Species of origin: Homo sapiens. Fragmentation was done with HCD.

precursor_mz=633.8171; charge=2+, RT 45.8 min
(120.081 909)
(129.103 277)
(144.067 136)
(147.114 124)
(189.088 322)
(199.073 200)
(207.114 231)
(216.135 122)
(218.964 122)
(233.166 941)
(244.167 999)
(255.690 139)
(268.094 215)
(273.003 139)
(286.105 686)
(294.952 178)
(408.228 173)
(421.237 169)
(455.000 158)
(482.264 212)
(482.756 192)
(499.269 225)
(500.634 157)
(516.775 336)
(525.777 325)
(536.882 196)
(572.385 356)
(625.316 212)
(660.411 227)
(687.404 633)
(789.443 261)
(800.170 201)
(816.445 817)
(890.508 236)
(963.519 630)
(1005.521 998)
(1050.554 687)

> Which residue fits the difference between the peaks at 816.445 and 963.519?
The two peaks differ by 147.074; this matches phenylalanine (F), residue mass 147.068.

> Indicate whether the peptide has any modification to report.
No reportable modification.

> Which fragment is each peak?
120.081 imm(F), 129.103 y1-H2O, 147.114 y1, 189.088 a2, 199.073 b2-H2O, 216.135 int(SK), 244.167 y2, 286.105 b3-H2O, 482.264 y8^2, 516.775 y9-H2O^2, 525.777 y9^2, 572.385 y5, 687.404 y6, 816.445 y7, 963.519 y8, 1050.554 y9

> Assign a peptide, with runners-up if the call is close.
1. DTSFEDLSKPK: 0.99

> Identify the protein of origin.
Ribonuclease P protein subunit p38 (RPP38, P78345), residues 233 to 243.

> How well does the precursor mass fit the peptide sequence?
m/z (calc) = 633.8142; error = +4.5 ppm.

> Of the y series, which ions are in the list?
y1, y2, y5, y6, y7, y8 and y9.

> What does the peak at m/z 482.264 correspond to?
The identity of the m/z 482.264 peak is y8^2: the last 8 residues (FEDLSKPK), charge 2+.